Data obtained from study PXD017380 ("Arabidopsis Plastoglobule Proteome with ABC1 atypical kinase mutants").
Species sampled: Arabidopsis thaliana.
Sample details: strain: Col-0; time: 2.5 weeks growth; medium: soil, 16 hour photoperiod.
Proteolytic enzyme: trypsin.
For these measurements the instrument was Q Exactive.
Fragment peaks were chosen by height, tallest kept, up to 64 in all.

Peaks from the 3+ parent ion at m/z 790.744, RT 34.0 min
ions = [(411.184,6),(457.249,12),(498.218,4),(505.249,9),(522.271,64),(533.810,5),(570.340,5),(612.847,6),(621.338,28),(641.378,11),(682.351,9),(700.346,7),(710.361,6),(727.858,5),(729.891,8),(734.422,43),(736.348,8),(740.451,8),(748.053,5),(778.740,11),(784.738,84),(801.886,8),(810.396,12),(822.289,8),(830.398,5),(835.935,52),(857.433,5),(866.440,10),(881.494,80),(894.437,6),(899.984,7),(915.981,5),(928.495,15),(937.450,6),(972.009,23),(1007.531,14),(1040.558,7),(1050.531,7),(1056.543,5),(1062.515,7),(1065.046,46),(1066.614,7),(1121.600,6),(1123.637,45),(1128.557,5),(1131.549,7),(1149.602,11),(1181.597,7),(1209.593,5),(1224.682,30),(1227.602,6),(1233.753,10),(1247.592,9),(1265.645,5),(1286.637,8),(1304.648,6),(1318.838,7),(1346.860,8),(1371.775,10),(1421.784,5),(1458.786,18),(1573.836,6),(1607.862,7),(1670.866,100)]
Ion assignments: b5-NH3 = 498.218 | y4-NH3 = 505.249 | y4 = 522.271 | y8²⁺ = 533.810 | y10²⁺ = 612.847 | y5 = 621.338 | b7-H2O = 682.351 | y19³⁺ = 710.361 | y12²⁺ = 729.891 | y6 = 734.422 | prec-H2O³⁺ = 784.738 | b15-NH3²⁺ = 810.396 | y14²⁺ = 835.935 | b16-H2O²⁺ = 866.440 | y7 = 881.494 | b9-H2O = 894.437 | y15²⁺ = 899.984 | b17-H2O²⁺ = 915.981 | y16²⁺ = 928.495 | y17²⁺ = 972.009 | y18²⁺ = 1007.531 | y19²⁺ = 1065.046 | y8 = 1066.614 | y9 = 1123.637 | y10 = 1224.682 | b12 = 1247.592 | y12 = 1458.786 | y14 = 1670.866
What it could be:
- QLDASGKPDSFTGK[Carbamidomethyl]FLVPSYR - very likely
Mods: carbamidomethylation on K14
Elemental formula: C107H164N28O33
Matched intensity: 75%
Bonds covered: 14 of 20
Taxon: Arabidopsis thaliana
Order not shown by the fragments: Q1-L2, P8-D9, S10-F11, P18-R21